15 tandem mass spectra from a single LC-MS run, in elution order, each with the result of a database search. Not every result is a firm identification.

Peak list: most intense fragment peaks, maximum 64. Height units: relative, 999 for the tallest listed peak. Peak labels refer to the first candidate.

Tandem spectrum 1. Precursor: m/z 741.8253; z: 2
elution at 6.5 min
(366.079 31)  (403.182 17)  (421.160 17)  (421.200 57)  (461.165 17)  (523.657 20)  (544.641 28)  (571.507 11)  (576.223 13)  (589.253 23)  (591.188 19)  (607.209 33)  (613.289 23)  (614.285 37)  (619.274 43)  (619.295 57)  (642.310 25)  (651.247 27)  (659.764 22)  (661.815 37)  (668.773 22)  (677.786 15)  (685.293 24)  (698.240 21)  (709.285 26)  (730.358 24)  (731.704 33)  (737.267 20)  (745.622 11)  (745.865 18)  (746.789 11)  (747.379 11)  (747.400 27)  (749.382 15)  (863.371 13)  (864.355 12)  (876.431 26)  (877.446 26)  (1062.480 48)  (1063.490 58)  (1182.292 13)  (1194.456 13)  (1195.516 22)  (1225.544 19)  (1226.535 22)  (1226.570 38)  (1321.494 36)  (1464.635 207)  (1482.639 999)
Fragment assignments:
b3: 421.160
b5: 607.209
y10^2: 613.289
y5: 619.295
b11-18^2: 659.764
y11^2: 661.815
b11^2: 668.773
y6-17: 730.358
y6: 747.379
b7: 864.355
y7: 876.431
y9: 1062.480
y9 iso1: 1063.490
y10: 1225.544
parent: 1482.639
Likeliest peptide: C[+57.0215]PYGEEKPTC[+57.0215]NK (high)
Mass error: +5.5 ppm
Intensity explained: 59%
Cleavages seen: 7 of 11
Stretches of unproven order: G4-E5, P8-N11

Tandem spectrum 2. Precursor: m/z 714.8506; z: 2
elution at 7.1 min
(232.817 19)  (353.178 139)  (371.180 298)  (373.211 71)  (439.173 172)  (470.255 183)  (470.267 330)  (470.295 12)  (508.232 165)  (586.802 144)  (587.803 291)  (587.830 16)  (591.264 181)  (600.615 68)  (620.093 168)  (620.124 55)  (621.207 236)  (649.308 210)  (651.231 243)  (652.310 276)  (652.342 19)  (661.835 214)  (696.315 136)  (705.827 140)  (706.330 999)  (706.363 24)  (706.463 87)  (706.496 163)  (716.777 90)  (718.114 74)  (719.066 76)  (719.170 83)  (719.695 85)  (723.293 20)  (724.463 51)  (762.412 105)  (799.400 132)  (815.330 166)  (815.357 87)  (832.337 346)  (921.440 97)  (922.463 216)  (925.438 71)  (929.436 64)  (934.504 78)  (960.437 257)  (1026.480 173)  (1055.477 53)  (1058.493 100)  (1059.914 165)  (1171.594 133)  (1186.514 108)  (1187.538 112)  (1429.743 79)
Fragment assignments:
b3: 371.180
y3: 373.211
y4: 470.255
b4: 508.232
parent-18^2: 705.827
parent-17^2: 706.330
y7: 921.440
y8: 1058.493
y9: 1171.594
Likeliest peptide: C[+57.0215]PIHC[+57.0215]YKPEPK (high)
Mass error: +12.4 ppm
Intensity explained: 27%
Cleavages seen: 5 of 10
Stretches of unproven order: C1-P2, C5-K7, E9-K11

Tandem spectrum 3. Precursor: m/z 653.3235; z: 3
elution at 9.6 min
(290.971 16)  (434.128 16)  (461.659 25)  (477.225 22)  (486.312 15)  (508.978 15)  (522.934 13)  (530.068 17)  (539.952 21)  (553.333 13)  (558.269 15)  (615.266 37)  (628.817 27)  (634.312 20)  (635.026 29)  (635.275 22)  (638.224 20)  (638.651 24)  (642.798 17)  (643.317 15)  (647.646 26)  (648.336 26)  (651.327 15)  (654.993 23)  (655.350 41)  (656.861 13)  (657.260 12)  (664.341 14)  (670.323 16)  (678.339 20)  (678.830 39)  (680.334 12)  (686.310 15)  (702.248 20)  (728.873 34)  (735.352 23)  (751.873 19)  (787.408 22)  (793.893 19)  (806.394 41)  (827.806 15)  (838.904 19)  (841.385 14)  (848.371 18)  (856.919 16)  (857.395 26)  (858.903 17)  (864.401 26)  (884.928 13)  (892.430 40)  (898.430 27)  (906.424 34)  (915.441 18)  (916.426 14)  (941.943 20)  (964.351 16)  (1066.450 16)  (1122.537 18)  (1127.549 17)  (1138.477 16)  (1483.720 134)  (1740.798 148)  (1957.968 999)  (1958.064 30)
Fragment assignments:
b8-18^2: 477.225
b5: 615.266
parent-17^3: 647.646
b12^2: 678.339
b6: 686.310
b14^2: 806.394
y16-18^2: 892.430
b16^2: 906.424
b13: 1483.720
b15: 1740.798
parent: 1957.968
Likeliest peptide: REAEEAEREALAQQEAK (high)
Mass error: -0.7 ppm
Intensity explained: 59%
Cleavages seen: 7 of 16
Stretches of unproven order: R1-E5, E7-A12

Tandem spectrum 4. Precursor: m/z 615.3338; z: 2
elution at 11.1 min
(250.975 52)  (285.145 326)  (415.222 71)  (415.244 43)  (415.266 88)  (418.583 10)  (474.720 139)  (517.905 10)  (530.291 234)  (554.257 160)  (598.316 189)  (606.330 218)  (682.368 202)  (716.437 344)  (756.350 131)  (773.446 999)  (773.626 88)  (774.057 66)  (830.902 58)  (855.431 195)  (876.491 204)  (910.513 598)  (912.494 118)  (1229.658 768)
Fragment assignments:
parent-18^2: 606.330
y6: 716.437
y7: 773.446
b8: 855.431
y8: 910.513
parent: 1229.658
Likeliest peptide: TAFHGEIVTVR (high)
Mass error: -2.7 ppm
Intensity explained: 59%
Cleavages seen: 4 of 10
Stretches of unproven order: T1-F3, E6-V8, T9-R11

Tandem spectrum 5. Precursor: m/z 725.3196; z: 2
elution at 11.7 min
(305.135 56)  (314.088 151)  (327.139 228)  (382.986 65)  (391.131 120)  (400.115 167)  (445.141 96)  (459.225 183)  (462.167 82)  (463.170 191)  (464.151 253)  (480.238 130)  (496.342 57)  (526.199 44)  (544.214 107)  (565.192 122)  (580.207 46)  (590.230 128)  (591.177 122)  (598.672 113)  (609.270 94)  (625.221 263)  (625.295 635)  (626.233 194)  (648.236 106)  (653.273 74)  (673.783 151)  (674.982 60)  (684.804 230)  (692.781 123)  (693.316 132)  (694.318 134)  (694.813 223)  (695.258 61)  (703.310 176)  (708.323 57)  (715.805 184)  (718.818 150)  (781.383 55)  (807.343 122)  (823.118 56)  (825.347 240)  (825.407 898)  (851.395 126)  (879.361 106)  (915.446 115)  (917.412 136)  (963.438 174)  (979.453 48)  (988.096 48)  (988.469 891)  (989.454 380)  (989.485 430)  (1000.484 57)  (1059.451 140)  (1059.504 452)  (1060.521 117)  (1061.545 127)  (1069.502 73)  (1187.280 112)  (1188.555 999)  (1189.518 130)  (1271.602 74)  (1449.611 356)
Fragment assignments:
b3: 391.131
b4-17: 445.141
b4: 462.167
b5: 625.221
y5: 625.295
parent-64^2: 693.316
y6-18: 708.323
b7-18: 807.343
b7: 825.347
y7: 825.407
y8: 988.469
y9: 1059.504
y10: 1188.555
Likeliest peptide: NM[+15.9949]EAYVTSDTFR (high)
Mass error: +0.3 ppm
Intensity explained: 42%
Cleavages seen: 5 of 11
Stretches of unproven order: N1-M2, V6-T7, S8-R12

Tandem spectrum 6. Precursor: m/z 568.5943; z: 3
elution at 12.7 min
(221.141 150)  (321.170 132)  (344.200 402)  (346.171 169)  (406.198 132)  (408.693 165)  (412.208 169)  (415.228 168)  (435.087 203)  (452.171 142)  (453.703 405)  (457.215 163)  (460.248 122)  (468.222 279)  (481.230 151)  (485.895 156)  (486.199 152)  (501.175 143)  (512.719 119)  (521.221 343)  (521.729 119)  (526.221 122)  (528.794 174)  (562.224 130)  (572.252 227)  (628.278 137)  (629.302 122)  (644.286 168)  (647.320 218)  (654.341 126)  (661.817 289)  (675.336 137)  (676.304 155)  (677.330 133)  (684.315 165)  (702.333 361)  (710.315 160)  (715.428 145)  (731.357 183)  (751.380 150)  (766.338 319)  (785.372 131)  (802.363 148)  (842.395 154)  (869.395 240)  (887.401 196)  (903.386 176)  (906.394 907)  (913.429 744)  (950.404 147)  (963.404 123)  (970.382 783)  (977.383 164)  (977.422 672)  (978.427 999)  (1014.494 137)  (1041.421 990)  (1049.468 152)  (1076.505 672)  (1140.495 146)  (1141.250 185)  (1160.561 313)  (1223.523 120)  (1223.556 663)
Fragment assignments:
y9^2: 521.221
y4: 572.252
y11^2: 644.286
y6-64: 702.333
y6: 766.338
y8-64: 906.394
y8: 970.382
y9-64: 977.422
y9: 1041.421
y10-64: 1076.505
y10: 1140.495
Likeliest peptide: TFAPFVAGM[+15.9949]GHM[+15.9949]SYR (high)
Mass error: +0.9 ppm
Intensity explained: 34%
Cleavages seen: 6 of 14
Stretches of unproven order: T1-P4, G8-M9, G10-H11, M12-R15

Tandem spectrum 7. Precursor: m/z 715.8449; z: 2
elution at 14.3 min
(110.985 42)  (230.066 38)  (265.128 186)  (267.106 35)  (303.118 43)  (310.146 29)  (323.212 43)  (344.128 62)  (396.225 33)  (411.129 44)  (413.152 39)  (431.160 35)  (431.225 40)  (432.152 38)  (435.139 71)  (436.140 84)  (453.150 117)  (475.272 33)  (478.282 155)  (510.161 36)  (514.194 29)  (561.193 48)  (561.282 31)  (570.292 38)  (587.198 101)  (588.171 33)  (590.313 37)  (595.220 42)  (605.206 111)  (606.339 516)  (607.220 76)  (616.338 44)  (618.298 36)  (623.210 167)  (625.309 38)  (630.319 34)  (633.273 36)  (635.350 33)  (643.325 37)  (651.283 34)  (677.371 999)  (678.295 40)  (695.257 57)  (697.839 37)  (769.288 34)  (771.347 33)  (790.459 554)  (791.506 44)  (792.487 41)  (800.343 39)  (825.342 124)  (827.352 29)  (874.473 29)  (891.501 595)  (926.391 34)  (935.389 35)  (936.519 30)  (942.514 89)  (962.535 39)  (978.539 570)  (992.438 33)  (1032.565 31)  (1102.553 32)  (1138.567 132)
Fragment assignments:
b3-18: 435.139
b3: 453.150
y4: 478.282
y11-17^2: 561.282
y6: 606.339
b5-18: 623.210
y7: 677.371
y8: 790.459
b7: 825.342
y9-17: 874.473
y9: 891.501
b9-18: 935.389
y10: 978.539
y11: 1138.567
Likeliest peptide: EYC[+57.0215]STLAGAGVFR (very high)
Mass error: +6.5 ppm
Intensity explained: 64%
Cleavages seen: 7 of 12
Stretches of unproven order: E1-Y2, G8-A9, G10-R13

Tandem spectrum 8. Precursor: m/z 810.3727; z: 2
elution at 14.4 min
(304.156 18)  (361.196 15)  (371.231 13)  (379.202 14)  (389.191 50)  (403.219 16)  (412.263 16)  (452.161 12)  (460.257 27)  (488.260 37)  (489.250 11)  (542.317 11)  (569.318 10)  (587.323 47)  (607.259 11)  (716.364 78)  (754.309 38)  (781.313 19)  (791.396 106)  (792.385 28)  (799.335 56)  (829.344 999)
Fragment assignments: none
Likeliest peptide: unidentified

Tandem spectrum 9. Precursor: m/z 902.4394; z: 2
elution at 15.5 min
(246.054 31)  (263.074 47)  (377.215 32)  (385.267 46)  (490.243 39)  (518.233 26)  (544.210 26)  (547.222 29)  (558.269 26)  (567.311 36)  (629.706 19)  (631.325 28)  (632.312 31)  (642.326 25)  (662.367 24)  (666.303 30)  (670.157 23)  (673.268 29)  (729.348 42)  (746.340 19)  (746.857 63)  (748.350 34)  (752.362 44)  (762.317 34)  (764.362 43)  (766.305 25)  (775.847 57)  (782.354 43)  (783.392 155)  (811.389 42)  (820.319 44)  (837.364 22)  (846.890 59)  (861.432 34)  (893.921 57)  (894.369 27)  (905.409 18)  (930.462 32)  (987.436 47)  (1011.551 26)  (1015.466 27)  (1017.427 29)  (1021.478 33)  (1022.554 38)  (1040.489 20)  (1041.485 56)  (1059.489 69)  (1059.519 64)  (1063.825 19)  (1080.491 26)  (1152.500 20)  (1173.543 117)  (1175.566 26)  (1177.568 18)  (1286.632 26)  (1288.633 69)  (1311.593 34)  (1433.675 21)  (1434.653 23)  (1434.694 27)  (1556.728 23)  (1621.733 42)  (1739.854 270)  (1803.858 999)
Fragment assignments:
b5: 518.233
b6: 631.325
b7: 746.340
y7: 783.392
y15-17^2: 837.364
parent-17^2: 893.921
y8: 930.462
b9: 1021.478
y9-18: 1040.489
y9-17: 1041.485
y10: 1173.543
b11: 1177.568
y11: 1286.632
y12: 1433.675
b14: 1556.728
parent: 1803.858
Likeliest peptide: LAADM[+15.9949]LDQFGVSYETK (high)
Mass error: +13.6 ppm
Intensity explained: 46%
Cleavages seen: 8 of 15
Stretches of unproven order: L1-D4, G10-V11, S12-E14, T15-K16

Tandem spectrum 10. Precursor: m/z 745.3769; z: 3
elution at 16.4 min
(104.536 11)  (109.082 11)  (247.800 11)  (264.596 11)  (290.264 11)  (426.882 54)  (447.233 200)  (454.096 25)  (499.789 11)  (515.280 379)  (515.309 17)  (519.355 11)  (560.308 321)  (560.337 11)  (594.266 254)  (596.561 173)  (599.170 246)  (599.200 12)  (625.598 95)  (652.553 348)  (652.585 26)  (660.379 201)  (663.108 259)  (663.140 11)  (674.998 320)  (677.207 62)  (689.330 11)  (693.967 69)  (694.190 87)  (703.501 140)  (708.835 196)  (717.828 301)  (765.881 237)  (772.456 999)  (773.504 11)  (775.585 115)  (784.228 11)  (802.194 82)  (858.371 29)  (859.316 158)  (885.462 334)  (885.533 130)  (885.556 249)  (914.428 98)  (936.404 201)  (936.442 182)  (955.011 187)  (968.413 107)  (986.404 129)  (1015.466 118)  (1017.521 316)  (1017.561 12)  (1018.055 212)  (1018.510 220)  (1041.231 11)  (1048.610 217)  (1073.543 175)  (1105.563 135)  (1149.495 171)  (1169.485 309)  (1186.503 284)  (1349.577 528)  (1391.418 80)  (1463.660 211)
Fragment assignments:
y5: 560.308
y7: 772.456
y16^2: 885.462
y8: 885.533
y18^2: 1017.521
y9: 1048.610
y19-17^2: 1073.543
b11: 1186.503
b12: 1349.577
Likeliest peptide: AEYTPHVDTGDYIIVLNADK (high)
Mass error: +8.3 ppm
Intensity explained: 33%
Cleavages seen: 6 of 19
Stretches of unproven order: A1-E2, Y3-T4, P5-D11, I14-V15, L16-K20

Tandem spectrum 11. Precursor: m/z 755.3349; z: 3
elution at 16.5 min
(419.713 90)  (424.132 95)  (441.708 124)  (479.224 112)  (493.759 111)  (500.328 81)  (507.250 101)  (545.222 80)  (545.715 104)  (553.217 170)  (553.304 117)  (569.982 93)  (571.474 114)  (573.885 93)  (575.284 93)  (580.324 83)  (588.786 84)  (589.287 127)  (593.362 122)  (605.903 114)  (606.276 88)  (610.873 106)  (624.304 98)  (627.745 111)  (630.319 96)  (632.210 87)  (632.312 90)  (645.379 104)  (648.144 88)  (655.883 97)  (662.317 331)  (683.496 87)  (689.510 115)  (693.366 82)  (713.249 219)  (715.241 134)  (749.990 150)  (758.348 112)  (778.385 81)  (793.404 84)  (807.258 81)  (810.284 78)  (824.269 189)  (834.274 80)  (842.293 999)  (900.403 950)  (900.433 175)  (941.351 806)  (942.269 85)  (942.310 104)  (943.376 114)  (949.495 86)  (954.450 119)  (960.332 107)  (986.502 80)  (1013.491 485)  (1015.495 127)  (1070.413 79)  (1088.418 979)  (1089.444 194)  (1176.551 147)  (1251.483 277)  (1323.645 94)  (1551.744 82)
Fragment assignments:
b9-18^2: 441.708
b10^2: 507.250
y4: 553.217
b11^2: 588.786
b12^2: 662.317
y5: 713.249
y6-18: 824.269
y6: 842.293
b9: 900.403
y7: 941.351
b10-64: 949.495
b10: 1013.491
y8-18: 1070.413
y8: 1088.418
b11: 1176.551
y9: 1251.483
b12: 1323.645
b14: 1551.744
Likeliest peptide: LHVM[+15.9949]AGMSGLYFVEC[+57.0215]MDC[+57.0215]K (low); alternatively LHVMAGM[+15.9949]SGLYFVEC[+57.0215]MDC[+57.0215]K (low)

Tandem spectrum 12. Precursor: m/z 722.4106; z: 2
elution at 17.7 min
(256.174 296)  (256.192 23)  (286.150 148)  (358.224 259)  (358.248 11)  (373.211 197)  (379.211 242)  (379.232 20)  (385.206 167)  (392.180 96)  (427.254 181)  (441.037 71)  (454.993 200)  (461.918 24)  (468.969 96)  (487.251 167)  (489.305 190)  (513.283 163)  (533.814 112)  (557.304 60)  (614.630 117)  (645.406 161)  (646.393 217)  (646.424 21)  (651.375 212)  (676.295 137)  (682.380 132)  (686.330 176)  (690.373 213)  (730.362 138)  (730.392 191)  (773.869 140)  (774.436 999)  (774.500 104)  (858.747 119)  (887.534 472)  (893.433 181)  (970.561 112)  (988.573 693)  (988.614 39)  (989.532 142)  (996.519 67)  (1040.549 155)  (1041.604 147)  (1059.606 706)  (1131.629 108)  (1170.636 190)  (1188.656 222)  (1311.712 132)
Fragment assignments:
y8-17^2: 379.211
b4: 385.206
y5: 489.305
b6: 557.304
y7: 645.406
y13^2: 651.375
y8: 774.436
y9: 887.534
y10-18: 970.561
y10: 988.573
y11-18: 1041.604
y11: 1059.606
y12-18: 1170.636
y12: 1188.656
Likeliest peptide: AALEATLEGVTGALK (very high)
Mass error: +5.9 ppm
Intensity explained: 50%
Cleavages seen: 8 of 14
Stretches of unproven order: G9-V10, T11-K15

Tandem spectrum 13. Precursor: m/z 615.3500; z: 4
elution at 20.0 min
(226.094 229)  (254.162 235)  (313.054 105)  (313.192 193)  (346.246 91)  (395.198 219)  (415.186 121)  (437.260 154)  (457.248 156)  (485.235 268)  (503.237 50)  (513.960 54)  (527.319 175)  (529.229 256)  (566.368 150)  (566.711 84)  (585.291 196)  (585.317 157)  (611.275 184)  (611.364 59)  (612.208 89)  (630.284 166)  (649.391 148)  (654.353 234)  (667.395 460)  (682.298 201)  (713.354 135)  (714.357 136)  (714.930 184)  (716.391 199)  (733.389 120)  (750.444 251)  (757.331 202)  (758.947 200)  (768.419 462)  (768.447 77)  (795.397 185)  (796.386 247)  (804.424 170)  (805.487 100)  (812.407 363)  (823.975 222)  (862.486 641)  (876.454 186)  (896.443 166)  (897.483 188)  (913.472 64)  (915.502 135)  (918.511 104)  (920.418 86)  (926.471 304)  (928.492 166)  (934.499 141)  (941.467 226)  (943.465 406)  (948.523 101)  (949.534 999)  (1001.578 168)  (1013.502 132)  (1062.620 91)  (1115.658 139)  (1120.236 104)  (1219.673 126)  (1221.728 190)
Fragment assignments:
b3: 313.192
y3: 346.246
internal-DVEA: 415.186
b5: 485.235
y13^2: 667.395
b7: 713.354
y14-18^2: 714.930
y15-18^2: 750.444
b8-17: 795.397
y7: 805.487
b8: 812.407
y16^2: 823.975
y8: 862.486
a9: 913.472
b9: 941.467
y9: 949.534
y10: 1062.620
y11-18: 1115.658
Likeliest peptide: IAQDGIDVEALISALSGETKTKAK (high)
Mass error: +15.5 ppm
Intensity explained: 38%
Cleavages seen: 11 of 23
Stretches of unproven order: I1-Q3, D4-G5, I6-D7, A10-L11, I12-A14, E18-T21, K22-K24

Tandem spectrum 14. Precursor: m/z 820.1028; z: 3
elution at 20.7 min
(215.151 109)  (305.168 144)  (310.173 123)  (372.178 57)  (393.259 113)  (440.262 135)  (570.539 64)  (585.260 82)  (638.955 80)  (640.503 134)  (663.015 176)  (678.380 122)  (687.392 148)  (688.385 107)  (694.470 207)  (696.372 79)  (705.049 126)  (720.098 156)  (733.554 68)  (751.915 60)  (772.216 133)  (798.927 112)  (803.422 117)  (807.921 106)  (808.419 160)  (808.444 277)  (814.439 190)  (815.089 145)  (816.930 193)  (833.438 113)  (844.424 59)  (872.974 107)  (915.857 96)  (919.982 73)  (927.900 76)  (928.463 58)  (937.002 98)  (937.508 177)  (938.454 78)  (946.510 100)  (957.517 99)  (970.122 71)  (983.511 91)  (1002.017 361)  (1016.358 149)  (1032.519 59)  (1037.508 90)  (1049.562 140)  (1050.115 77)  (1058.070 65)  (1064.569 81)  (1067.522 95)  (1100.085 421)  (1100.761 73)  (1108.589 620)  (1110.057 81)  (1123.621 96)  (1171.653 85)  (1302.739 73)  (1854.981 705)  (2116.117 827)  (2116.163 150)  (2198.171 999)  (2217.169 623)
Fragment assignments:
internal-LEE: 372.178
y12-18^2: 678.380
y12^2: 687.392
y13^2: 751.915
y14-17^2: 807.921
y14-17^2 iso1: 808.419
parent-17^3: 814.439
y7: 833.438
y15^2: 872.974
y16^2: 937.002
y16^2 iso1: 937.508
y8: 946.510
y18-17^2: 1049.562
y18^2: 1058.070
b9-18: 1067.522
y19-17^2: 1100.085
y19^2: 1108.589
y10-18: 1171.653
y11: 1302.739
y16-18: 1854.981
y19-18: 2198.171
Likeliest peptide: ELTLEQLEEALDKLTTVVEER (high)
Mass error: +0.6 ppm
Intensity explained: 43%
Cleavages seen: 9 of 20
Stretches of unproven order: E1-L2, L4-E5, L7-E8, L11-K13, T15-R21

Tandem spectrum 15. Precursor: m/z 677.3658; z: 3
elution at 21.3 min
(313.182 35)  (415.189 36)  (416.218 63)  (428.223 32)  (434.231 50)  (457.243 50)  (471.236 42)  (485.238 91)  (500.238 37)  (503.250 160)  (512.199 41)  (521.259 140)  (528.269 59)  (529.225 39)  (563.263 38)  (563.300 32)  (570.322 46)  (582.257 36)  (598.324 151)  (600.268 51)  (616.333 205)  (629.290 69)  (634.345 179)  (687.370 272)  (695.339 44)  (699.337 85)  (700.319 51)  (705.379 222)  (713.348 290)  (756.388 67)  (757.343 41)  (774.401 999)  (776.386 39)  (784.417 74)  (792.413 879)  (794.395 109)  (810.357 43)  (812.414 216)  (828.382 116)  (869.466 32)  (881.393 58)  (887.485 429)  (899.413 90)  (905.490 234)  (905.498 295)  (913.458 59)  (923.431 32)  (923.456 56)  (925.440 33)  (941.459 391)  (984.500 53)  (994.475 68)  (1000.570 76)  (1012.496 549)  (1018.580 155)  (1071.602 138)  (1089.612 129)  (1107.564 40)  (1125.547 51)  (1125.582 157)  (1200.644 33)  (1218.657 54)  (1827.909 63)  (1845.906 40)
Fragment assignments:
b3: 313.182
y4-18: 416.218
y4: 434.231
a5: 457.243
b5: 485.238
y5-18: 503.250
y5: 521.259
a6: 570.322
b6: 598.324
y6-18: 616.333
y6: 634.345
y7-18: 687.370
b7-18: 695.339
y7: 705.379
b7: 713.348
y8-18: 774.401
a8: 784.417
y8: 792.413
b8-18: 794.395
b8: 812.414
y9-18: 887.485
y9: 905.490
a9: 913.458
b9-18: 923.456
b9: 941.459
a10: 984.500
b10-18: 994.475
y10-18: 1000.570
b10: 1012.496
y10: 1018.580
y11-18: 1071.602
y11: 1089.612
b11-18: 1107.564
b11: 1125.582
y12-18: 1200.644
y12: 1218.657
y18-18: 1827.909
Likeliest peptide: IAQDGIDVEALISALSGETK (very high)
Mass error: +8.7 ppm
Intensity explained: 81%
Cleavages seen: 13 of 19
Stretches of unproven order: I1-Q3, D4-G5, G17-K20

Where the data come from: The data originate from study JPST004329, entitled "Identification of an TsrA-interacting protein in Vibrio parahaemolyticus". TsrA-His6 immobilised on Ni-NTA beads and incubated with V. parahaemolyticus lysate; bound proteins separated by SDS-PAGE, Coomassie stained, ~17 kDa band excised for LC-MS/MS protein identification. Protease used: trypsin.